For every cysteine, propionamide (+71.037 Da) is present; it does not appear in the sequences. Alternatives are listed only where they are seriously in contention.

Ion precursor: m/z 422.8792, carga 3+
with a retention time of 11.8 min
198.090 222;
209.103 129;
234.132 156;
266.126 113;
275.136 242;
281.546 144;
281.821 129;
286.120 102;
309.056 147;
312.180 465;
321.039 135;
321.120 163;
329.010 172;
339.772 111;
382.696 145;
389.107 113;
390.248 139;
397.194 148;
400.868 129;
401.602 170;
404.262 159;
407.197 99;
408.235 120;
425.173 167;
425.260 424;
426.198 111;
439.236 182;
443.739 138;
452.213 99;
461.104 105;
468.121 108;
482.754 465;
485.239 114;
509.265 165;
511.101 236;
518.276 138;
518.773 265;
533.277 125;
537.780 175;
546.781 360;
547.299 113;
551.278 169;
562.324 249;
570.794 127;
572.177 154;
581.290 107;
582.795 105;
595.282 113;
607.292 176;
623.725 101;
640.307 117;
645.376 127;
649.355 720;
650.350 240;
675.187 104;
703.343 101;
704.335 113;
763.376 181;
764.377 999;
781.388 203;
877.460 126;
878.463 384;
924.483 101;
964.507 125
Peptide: SSGASLDSHLHR
Certainty: high
Precursor error: +3.6 ppm
Intensity explained: 42%
Backbone bonds with an ion: 9 of 11
Taxon: Homo sapiens
Neutral mass: 1265.616 Da
Specificity: one end was not made by the enzyme
Peaks accounted for: 764.377 = y6, 649.355 = y5, 312.180 = y2, 482.754 = y8 2+, 425.260 = y3, 546.781 = y10 2+, 562.324 = y4, 439.236 = y7 2+, 537.780 = y10-H2O 2+, 509.265 = y9-H2O 2+, 382.696 = y6 2+, 518.276 = y9 2+, 877.460 = y7, 964.507 = y8, 408.235 = y3-NH3, 485.239 = b6-H2O, 581.290 = y11-H2O 2+

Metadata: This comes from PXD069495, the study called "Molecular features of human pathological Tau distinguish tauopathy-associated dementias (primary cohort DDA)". The sample comes from Homo sapiens. Cortex homogenised, sarkosyl-insoluble fraction isolated by ultracentrifugation, FASP trypsin digestion with acrylamide alkylation, C18 desalting; nanoElute C18 90 min gradient on timsTOF Pro in DDA-PASEF mode. Recorded for this sample: material: cerebral cortex; clinical group: chronic traumatic encephalopathy; extract: sarkosyl-insoluble fraction. Digested with trypsin. For these measurements the instrument was timsTOF Pro.